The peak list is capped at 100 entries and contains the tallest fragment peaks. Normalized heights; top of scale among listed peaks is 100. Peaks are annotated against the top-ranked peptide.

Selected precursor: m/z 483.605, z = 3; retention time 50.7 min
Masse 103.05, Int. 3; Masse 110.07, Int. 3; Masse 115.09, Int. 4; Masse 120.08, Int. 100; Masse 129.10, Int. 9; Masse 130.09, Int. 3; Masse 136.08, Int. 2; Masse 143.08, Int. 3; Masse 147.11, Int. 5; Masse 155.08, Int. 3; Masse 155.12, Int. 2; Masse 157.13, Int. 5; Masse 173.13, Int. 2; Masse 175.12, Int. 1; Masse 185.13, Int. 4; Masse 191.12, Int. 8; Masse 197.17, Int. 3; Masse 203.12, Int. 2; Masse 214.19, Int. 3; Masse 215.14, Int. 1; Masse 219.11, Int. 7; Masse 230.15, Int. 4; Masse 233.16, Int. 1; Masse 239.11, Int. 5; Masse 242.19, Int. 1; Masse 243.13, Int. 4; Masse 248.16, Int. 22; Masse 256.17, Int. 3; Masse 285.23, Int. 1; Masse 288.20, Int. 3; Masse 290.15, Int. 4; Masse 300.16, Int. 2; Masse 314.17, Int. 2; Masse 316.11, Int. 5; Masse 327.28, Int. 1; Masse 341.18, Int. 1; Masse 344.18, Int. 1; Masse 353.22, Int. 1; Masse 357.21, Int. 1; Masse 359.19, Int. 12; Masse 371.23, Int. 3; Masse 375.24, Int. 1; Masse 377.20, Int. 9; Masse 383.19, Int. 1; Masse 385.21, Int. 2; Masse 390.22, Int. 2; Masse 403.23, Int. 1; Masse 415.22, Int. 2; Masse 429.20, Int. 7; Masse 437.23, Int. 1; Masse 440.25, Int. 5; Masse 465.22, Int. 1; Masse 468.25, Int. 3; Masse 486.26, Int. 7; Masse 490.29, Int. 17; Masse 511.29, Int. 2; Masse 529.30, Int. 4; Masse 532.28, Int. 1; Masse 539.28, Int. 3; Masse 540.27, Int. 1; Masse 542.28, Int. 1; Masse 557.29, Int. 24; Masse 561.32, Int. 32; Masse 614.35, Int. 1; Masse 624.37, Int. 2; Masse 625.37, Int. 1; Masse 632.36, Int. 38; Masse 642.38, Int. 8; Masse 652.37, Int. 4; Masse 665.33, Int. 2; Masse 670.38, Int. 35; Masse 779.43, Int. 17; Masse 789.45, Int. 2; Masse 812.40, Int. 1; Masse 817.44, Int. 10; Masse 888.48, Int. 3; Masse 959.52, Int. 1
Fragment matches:
- y1, 147.11
- y2, 248.16
- y3, 377.20
- y4, 490.29
- y5, 561.32
- y6, 632.36
- y7, 779.43
- y7^2, 390.22
- b2, 242.19
- b3, 371.23
- b4, 486.26
- b5, 557.29
- b6, 670.38
- b7, 817.44
- b8, 888.48
- b9, 959.52
- y1-H2O, 129.10
- y1-NH3, 130.09
- y2-H2O, 230.15
- y3-H2O, 359.19
- y6-H2O, 614.35
- b3-H2O, 353.22
- b4-H2O, 468.25
- b5-H2O, 539.28
- b6-H2O, 652.37
- a2, 214.19
- a5, 529.30
- a6, 642.38
- a7, 789.45
- int AA-CO, 115.09
- int AA, 143.08
- int AL-CO, 157.13
- int AL, 185.13
- int FA-CO, 191.12
- int IE-CO, 215.14
- int FA, 219.11
- int IE, 243.13
- int AAL, 256.17
- int FAA, 290.15
- int DAL, 300.16
- int ALE, 314.17
- int EDA, 316.11
- int LET, 344.18
- int AALE, 385.21
- int ALFA, 403.23
- int ALET, 415.22
- int IEDA, 429.20
- imm. F, 120.08
Best hit: KIEDALFAALETK (prob. 99%)
Modifications: none
Formula: C66H109N15O21
Intensity explained: 89%
From protein: ATP phosphoribosyltransferase regulatory subunit (hisZ, Q0K971)
Protein positions: 179-191
Order taken from the database: K1-I2

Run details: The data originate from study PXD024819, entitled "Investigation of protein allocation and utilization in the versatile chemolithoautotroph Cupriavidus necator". The material is from Cupriavidus necator H16. Sample conditions: strain: H16 (DSM 428); genome: GCA_000009285.2; material: whole cells; setting: chemostat steady state; medium: minimal medium, ammonium limitation (fructose carbon source); dilution rate: 0.20 per hour. The protease used was trypsin. Fragment spectra were generated by HCD and measured on Q Exactive HF.